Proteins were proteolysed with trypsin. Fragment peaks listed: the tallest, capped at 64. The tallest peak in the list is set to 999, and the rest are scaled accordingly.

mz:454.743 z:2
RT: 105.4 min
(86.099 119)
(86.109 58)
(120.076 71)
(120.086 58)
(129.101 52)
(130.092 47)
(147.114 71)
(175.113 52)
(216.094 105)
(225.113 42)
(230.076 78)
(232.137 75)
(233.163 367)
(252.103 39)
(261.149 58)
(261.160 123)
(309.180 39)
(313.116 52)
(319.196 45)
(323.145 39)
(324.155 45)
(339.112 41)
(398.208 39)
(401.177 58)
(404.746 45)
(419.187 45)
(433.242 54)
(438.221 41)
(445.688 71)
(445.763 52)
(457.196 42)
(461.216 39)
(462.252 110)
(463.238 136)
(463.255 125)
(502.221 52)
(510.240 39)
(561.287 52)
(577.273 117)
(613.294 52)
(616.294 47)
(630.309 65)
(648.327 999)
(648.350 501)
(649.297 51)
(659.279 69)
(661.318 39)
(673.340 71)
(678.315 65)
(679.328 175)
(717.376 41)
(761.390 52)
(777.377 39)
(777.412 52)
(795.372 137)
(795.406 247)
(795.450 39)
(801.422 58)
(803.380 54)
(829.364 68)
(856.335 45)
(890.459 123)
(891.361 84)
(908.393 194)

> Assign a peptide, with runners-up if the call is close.
1) LFSQNATK (0.98)

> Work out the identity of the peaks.
86.099 L/I immonium
129.101 y1-H2O
147.114 y1
233.163 a2
261.160 b2
319.196 y3
398.208 y7²⁺
401.177 internal SQNA
433.242 y4
630.309 y6-H2O
648.327 y6
661.318 b6
777.377 y7-H2O
795.406 y7